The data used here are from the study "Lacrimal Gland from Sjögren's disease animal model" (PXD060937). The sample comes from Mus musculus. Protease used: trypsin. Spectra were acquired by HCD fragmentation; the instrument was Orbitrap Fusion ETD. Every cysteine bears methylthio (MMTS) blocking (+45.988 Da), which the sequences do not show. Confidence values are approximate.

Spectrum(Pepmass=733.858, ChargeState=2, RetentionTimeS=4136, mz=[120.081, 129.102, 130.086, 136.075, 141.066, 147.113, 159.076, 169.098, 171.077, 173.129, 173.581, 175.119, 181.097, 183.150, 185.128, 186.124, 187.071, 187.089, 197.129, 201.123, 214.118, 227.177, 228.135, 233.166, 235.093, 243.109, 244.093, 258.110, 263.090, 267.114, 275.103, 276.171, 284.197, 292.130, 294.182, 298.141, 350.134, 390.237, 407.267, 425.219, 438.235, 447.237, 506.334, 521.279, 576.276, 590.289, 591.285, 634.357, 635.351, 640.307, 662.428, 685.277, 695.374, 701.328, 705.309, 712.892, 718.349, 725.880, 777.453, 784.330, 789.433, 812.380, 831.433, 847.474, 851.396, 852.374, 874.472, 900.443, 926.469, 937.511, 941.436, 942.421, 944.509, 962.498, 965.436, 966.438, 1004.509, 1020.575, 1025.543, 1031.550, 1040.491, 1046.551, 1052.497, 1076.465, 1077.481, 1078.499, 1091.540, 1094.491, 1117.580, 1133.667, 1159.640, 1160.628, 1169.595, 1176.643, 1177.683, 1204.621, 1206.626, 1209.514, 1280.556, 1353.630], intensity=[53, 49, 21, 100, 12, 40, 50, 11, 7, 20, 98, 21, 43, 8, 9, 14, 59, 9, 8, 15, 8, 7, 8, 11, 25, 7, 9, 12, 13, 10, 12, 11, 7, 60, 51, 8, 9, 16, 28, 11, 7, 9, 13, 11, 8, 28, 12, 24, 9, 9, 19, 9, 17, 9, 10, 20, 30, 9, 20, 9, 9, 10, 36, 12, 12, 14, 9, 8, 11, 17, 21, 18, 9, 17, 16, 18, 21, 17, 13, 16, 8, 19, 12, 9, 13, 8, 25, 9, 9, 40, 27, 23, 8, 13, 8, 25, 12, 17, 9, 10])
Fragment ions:
147.113: y1 +K
390.237: y4 +SGV
521.279: y5 +M
634.357: y6 +L
847.474: y8 +NV
962.498: y9 +D
1091.540: y10 +E
1204.621: y11 +L
1353.630: y12 +C
263.090: b2 +IC
1077.481: b9
129.102: y1-H2O
130.086: y1-NH3
235.093: a2
Call: ICLEDNVLMSGVK (prob. 90%)
Chemical formula: C61H107N15O20S3
Calculated monoisotopic mass: 1465.6979 Da
Backbone bonds with an ion: 9 of 12
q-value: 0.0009
Protein match: Protein FAM3C (Fam3c, Q91VU0)
Neutral mass: 1465.701 Da
Order not shown by the fragments: N6-V7, S10-V12